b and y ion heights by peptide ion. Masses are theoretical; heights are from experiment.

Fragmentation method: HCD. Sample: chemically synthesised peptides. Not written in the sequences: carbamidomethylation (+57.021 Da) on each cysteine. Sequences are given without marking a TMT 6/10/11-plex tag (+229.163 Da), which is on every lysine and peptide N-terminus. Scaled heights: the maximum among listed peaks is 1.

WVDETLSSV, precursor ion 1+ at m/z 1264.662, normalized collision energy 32
<pre>
> 416.25 ... 0.71 (b(1))
> 515.32 ... 0.42 (b(2))
> 630.34 ... 1.00 (b(3))
> 759.39 ... 0.58 (b(4))
> 860.44 ... 0.68 (b(5))
> 973.52 ... 0.37 (b(6))
> 1060.55 ... 0.28 (b(7))
> 1147.58 ... 0.10 (b(8))
</pre>

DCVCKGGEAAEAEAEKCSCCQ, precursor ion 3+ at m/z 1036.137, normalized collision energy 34
<pre>
> 307.11 ... 0.11 (y(2))
> 345.20 ... 0.56 (b(1))
> 467.14 ... 0.06 (y(3))
> 505.23 ... 0.26 (b(2))
> 561.30 ... 0.24 (b(5)++)
> 589.81 ... 0.15 (b(6)++)
> 604.30 ... 0.21 (b(3))
> 618.32 ... 0.22 (b(7)++)
> 682.84 ... 0.92 (b(8)++)
> 718.36 ... 0.69 (b(9)++)
> 753.88 ... 0.53 (b(10)++)
> 764.33 ... 0.16 (b(4))
> 818.40 ... 1.00 (b(11)++)
> 853.92 ... 0.41 (b(12)++)
> 918.44 ... 0.55 (b(13)++)
> 953.96 ... 0.21 (b(14)++)
> 1018.48 ... 0.29 (b(15)++)
> 1071.46 ... 0.33 (y(6))
> 1121.58 ... 0.06 (b(5))
> 1178.61 ... 0.05 (b(6))
> 1197.11 ... 0.10 (b(16)++)
> 1200.50 ... 0.16 (y(7))
> 1252.06 ... 0.05 (y(18)++)
> 1271.54 ... 0.27 (y(8))
> 1320.64 ... 0.04 (b(18)++)
> 1364.67 ... 0.08 (b(8))
> 1381.61 ... 0.07 (y(20)++)
> 1400.58 ... 0.11 (y(9))
> 1435.71 ... 0.06 (b(9))
> 1471.62 ... 0.19 (y(10))
> 1600.66 ... 0.07 (y(11))
> 1671.70 ... 0.05 (y(12))
> 1742.73 ... 0.05 (y(13))
</pre>

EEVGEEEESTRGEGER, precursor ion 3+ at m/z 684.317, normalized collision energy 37
<pre>
> 175.12 ... 1.00 (y(1))
> 352.18 ... 0.07 (y(6)++)
> 359.21 ... 0.29 (b(1))
> 361.18 ... 0.40 (y(3))
> 402.70 ... 0.05 (y(7)++)
> 446.22 ... 0.50 (y(8)++)
> 488.26 ... 0.52 (b(2))
> 510.74 ... 0.45 (y(9)++)
> 547.25 ... 0.45 (y(5))
> 575.26 ... 0.33 (y(10)++)
> 587.32 ... 0.40 (b(3))
> 639.78 ... 0.24 (y(11)++)
> 644.35 ... 0.45 (b(4))
> 732.81 ... 0.12 (y(13)++)
> 752.85 ... 0.10 (b(11)++)
> 773.39 ... 0.67 (b(5))
> 782.35 ... 0.24 (y(14)++)
> 845.88 ... 0.24 (b(13)++)
> 846.87 ... 0.29 (y(15)++)
> 874.39 ... 0.45 (b(14)++)
> 902.43 ... 0.43 (b(6))
> 938.92 ... 0.48 (b(15)++)
> 1031.47 ... 0.26 (b(7))
> 1160.52 ... 0.12 (b(8))
</pre>

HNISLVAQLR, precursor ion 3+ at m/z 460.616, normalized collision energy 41
<pre>
> 175.12 ... 0.40 (y(1))
> 184.12 ... 0.20 (b(1)++)
> 241.14 ... 0.57 (b(2)++)
> 288.20 ... 0.08 (y(2))
> 297.68 ... 0.07 (b(3)++)
> 341.20 ... 0.11 (b(4)++)
> 367.23 ... 1.00 (b(1))
> 397.74 ... 0.01 (b(5)++)
> 416.26 ... 0.11 (y(3))
> 481.27 ... 0.78 (b(2))
> 487.30 ... 0.47 (y(4))
> 586.37 ... 0.40 (y(5))
> 594.36 ... 0.08 (b(3))
> 681.39 ... 0.16 (b(4))
> 699.45 ... 0.20 (y(6))
> 786.48 ... 0.28 (y(7))
> 794.47 ... 0.03 (b(5))
</pre>

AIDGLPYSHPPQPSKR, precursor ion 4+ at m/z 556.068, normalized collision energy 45
<pre>
> 175.12 ... 0.16 (y(1))
> 301.21 ... 0.31 (b(1))
> 346.88 ... 0.01 (y(7)+++)
> 358.73 ... 0.05 (y(4)++)
> 414.29 ... 0.19 (b(2))
> 422.76 ... 0.05 (y(5)++)
> 471.29 ... 0.44 (y(6)++)
> 519.82 ... 0.71 (y(7)++)
> 529.32 ... 0.64 (b(3))
> 586.34 ... 1.00 (b(4))
> 588.35 ... 0.07 (y(8)++)
> 631.86 ... 0.02 (y(9)++)
> 699.42 ... 0.60 (b(5))
> 713.39 ... 0.03 (y(10)++)
> 716.46 ... 0.16 (y(4))
> 761.92 ... 0.02 (y(11)++)
> 796.48 ... 0.03 (b(6))
> 844.52 ... 0.04 (y(5))
> 941.57 ... 0.22 (y(6))
> 959.54 ... 0.02 (b(7))
> 1038.63 ... 0.26 (y(7))
> 1046.57 ... 0.01 (b(8))
> 1175.68 ... 0.01 (y(8))
</pre>

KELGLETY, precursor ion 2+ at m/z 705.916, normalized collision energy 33
<pre>
> 182.08 ... 0.11 (y(1))
> 283.13 ... 0.13 (y(2))
> 443.79 ... 0.25 (b(4)++)
> 500.33 ... 0.34 (b(5)++)
> 564.86 ... 1.00 (b(6)++)
> 587.43 ... 0.05 (b(1))
> 615.38 ... 0.48 (b(7)++)
> 716.47 ... 0.05 (b(2))
> 829.55 ... 0.04 (b(3))
> 886.58 ... 0.07 (b(4))
> 999.66 ... 0.06 (b(5))
> 1128.70 ... 0.08 (b(6))
</pre>

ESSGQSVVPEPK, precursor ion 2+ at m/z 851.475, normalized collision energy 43
<pre>
> 359.21 ... 0.48 (b(1))
> 376.28 ... 0.30 (y(1))
> 446.24 ... 0.24 (b(2))
> 473.33 ... 1.00 (y(2))
> 533.28 ... 0.22 (b(3))
> 590.30 ... 0.30 (b(4))
> 602.37 ... 0.03 (y(3))
> 699.42 ... 0.13 (y(4))
> 718.36 ... 0.64 (b(5))
> 805.39 ... 0.63 (b(6))
> 904.46 ... 0.14 (b(7))
> 1003.53 ... 0.04 (b(8))
</pre>

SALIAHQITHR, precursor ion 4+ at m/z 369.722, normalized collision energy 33
<pre>
> 175.12 ... 0.25 (y(1))
> 207.12 ... 0.01 (y(3)++)
> 264.48 ... 0.02 (y(6)+++)
> 312.18 ... 0.11 (y(2))
> 317.20 ... 0.36 (b(1))
> 388.24 ... 1.00 (b(2))
> 396.22 ... 0.31 (y(6)++)
> 413.23 ... 0.16 (y(3))
> 431.74 ... 0.16 (y(7)++)
> 488.28 ... 0.07 (y(8)++)
> 501.32 ... 0.50 (b(3))
> 526.31 ... 0.26 (y(4))
> 614.41 ... 0.06 (b(4))
> 654.37 ... 0.47 (y(5))
> 685.44 ... 0.04 (b(5))
> 791.43 ... 0.07 (y(6))
> 862.46 ... 0.04 (y(7))
</pre>

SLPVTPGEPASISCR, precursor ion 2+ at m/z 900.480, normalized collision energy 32
<pre>
> 175.12 ... 0.06 (y(1))
> 317.20 ... 0.45 (b(1))
> 335.15 ... 0.02 (y(2))
> 422.18 ... 0.04 (y(3))
> 430.29 ... 1.00 (b(2))
> 527.34 ... 0.04 (b(3))
> 535.27 ... 0.02 (y(4))
> 537.26 ... 0.03 (y(10)++)
> 587.78 ... 0.02 (y(11)++)
> 622.30 ... 0.02 (y(5))
> 626.41 ... 0.21 (b(4))
> 685.84 ... 0.03 (y(13)++)
> 727.46 ... 0.31 (b(5))
> 742.38 ... 0.03 (y(14)++)
> 790.39 ... 0.29 (y(7))
> 881.53 ... 0.01 (b(7))
> 976.45 ... 0.02 (y(9))
> 1010.57 ... 0.13 (b(8))
> 1073.50 ... 0.28 (y(10))
> 1174.55 ... 0.08 (y(11))
> 1273.62 ... 0.02 (y(12))
> 1370.67 ... 0.29 (y(13))
> 1483.76 ... 0.02 (y(14))
</pre>

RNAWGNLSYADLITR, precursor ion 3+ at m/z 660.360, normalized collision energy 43
<pre>
> 175.12 ... 0.77 (y(1))
> 193.64 ... 0.10 (b(1)++)
> 250.66 ... 0.16 (b(2)++)
> 276.17 ... 0.24 (y(2))
> 286.18 ... 0.10 (b(3)++)
> 379.22 ... 0.09 (b(4)++)
> 386.27 ... 0.10 (b(1))
> 389.25 ... 0.16 (y(3))
> 407.73 ... 0.23 (b(5)++)
> 464.75 ... 0.96 (b(6)++)
> 500.31 ... 0.06 (b(2))
> 502.33 ... 1.00 (y(4))
> 521.29 ... 0.19 (b(7)++)
> 564.81 ... 0.28 (b(8)++)
> 571.35 ... 0.07 (b(3))
> 617.36 ... 0.23 (y(5))
> 646.34 ... 0.09 (b(9)++)
> 681.86 ... 0.05 (b(10)++)
> 688.40 ... 0.31 (y(6))
> 739.37 ... 0.35 (b(11)++)
> 740.38 ... 0.20 (y(13)++)
> 757.43 ... 0.03 (b(4))
> 795.91 ... 0.02 (b(12)++)
> 814.45 ... 0.08 (b(5))
> 851.46 ... 0.19 (y(7))
> 852.46 ... 0.10 (b(13)++)
> 902.98 ... 0.01 (b(14)++)
> 928.50 ... 0.22 (b(6))
> 938.49 ... 0.27 (y(8))
> 1041.58 ... 0.01 (b(7))
> 1051.58 ... 0.05 (y(9))
> 1128.61 ... 0.02 (b(8))
> 1165.62 ... 0.01 (y(10))
> 1222.64 ... 0.03 (y(11))
> 1477.74 ... 0.01 (b(11))
</pre>

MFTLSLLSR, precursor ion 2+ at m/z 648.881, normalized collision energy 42
<pre>
> 175.12 ... 1.00 (y(1))
> 262.15 ... 0.17 (y(2))
> 361.21 ... 0.60 (b(1))
> 375.24 ... 0.11 (y(3))
> 488.32 ... 0.09 (y(4))
> 508.28 ... 0.33 (b(2))
> 575.35 ... 0.17 (y(5))
> 609.33 ... 0.55 (b(3))
> 688.44 ... 0.15 (y(6))
> 722.41 ... 0.46 (b(4))
> 789.48 ... 0.20 (y(7))
> 809.44 ... 0.84 (b(5))
> 922.53 ... 0.21 (b(6))
> 936.55 ... 0.37 (y(8))
> 1035.61 ... 0.06 (b(7))
</pre>